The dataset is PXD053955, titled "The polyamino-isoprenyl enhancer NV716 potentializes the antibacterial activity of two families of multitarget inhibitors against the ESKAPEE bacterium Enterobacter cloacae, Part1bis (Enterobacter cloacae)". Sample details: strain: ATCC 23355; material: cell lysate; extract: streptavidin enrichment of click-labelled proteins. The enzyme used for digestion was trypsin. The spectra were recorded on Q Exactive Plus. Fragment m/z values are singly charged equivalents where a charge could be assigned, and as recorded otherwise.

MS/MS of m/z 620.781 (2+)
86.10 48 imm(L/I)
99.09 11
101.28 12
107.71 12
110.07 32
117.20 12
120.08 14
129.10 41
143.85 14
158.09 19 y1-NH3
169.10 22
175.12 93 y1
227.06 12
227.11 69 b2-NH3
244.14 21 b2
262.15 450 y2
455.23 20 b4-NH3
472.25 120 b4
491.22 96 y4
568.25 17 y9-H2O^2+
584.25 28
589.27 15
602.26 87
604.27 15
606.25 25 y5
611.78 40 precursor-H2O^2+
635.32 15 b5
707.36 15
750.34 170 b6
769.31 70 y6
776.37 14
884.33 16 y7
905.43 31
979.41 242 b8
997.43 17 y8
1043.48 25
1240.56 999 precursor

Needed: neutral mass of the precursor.
1239.547 Da, i.e. (m/z − 1.00728) × 2.

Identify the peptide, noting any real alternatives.
SRLDYN(+0.98)NDSR
Confidence: high

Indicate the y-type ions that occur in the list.
y1, y2, y4, y5, y6, y7 and y8.

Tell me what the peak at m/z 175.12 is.
m/z 175.12 is assigned as y1, that is, the last residue (R), charge 1+.

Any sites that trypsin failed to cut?
The peptide has 1, after R2.

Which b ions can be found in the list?
b2, b4, b5, b6 and b8.